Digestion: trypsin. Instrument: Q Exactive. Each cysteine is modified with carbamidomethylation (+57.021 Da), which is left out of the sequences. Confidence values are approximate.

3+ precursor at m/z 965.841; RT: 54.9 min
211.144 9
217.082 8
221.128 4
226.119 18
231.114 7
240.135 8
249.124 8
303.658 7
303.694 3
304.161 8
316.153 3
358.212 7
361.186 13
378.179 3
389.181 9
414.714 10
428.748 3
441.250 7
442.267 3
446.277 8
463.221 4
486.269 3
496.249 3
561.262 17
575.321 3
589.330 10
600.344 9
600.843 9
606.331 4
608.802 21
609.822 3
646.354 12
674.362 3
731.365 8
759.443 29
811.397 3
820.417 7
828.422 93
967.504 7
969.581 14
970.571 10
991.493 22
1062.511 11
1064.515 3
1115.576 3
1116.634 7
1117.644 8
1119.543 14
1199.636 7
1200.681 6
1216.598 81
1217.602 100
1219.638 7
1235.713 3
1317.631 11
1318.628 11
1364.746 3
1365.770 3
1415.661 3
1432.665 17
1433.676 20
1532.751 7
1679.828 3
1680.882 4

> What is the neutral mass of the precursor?
Taking the proton mass 1.00728 off the m/z and then multiplying by 3 gives 2894.501 Da.

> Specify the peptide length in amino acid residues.
It contains 27 residues.

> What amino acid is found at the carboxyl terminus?
R, arginine.

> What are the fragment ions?
1217.602 y12 iso1, 828.422 y8, 1216.598 y12, 759.443 b7, 991.493 y9, 608.802 y12++, 1433.676 y14 iso1, 226.119 int PGA, 561.262 y5, 1432.665 y14, 1119.543 y11, 969.581 b9, 646.354 b6, 1062.511 y10, 1318.628 y13 iso1, 1317.631 y13, 589.330 b5, 414.714 y8++, 600.843 b11-NH3++, 389.181 int PGAY, 211.144 int LP, 600.344 b11-H2O++, 249.124 int FT, 1117.644 b10 iso1, 446.277 int KFGL, 304.161 y2, 731.365 y7, 217.082 int DT, 1116.634 b10, 231.114 int FT-H2O, 358.212 int PIF, 1200.681 b11-NH3, 606.331 int PIFTF, 221.128 int FT-CO, 463.221 int TFVD, 428.748 b8++, 1364.746 b12, 1415.661 y14-NH3, 496.249 y9++, 811.397 y8-NH3, 674.362 b12-NH3++, 442.267 b4

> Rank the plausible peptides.
LAEKFGLPIFTFVDTPGAYPGIGAEER
Certainty: 99%

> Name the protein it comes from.
Acetyl-coenzyme A carboxylase carboxyl transferase subunit alpha (accA, A0A0J5WQG3, Burkholderia cepacia), residues 146 to 172; number of other genes with the same peptide: 1.